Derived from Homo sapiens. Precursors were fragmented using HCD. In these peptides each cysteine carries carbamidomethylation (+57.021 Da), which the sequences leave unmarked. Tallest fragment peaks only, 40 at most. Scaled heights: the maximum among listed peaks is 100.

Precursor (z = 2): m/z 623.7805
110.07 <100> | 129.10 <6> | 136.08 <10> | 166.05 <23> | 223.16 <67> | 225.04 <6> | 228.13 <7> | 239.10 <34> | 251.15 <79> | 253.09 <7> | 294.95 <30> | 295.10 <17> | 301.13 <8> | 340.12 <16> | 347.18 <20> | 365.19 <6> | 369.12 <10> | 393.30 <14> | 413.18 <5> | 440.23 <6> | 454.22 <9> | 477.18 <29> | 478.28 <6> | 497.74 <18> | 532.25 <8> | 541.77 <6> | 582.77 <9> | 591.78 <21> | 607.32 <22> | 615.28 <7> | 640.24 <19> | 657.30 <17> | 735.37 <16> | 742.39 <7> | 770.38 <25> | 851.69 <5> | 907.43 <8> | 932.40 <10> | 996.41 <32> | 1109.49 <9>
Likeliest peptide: HLNLEYHSSM[+15.9949] [99%]
Chemical formula: C53H79N15O18S; Explained intensity: 76%; Bond coverage: 9 of 9
Peaks accounted for: 110.07 is imm. H, 136.08 is imm. Y, 166.05 is y1, 223.16 is a2, 228.13 is int. LN, 251.15 is b2, 253.09 is y2, 301.13 is int. YH, 340.12 is y3, 347.18 is b3-H2O, 365.19 is b3, 413.18 is y4-CH4SO, 454.22 is b7^2, 477.18 is y4, 478.28 is b4, 497.74 is b8^2, 532.25 is b9-H2O^2, 591.78 is prec-CH4SO^2, 607.32 is b5, 640.24 is y5, 742.39 is a6, 770.38 is b6, 907.43 is b7, 932.40 is y8-CH4SO, 996.41 is y8, 1109.49 is y9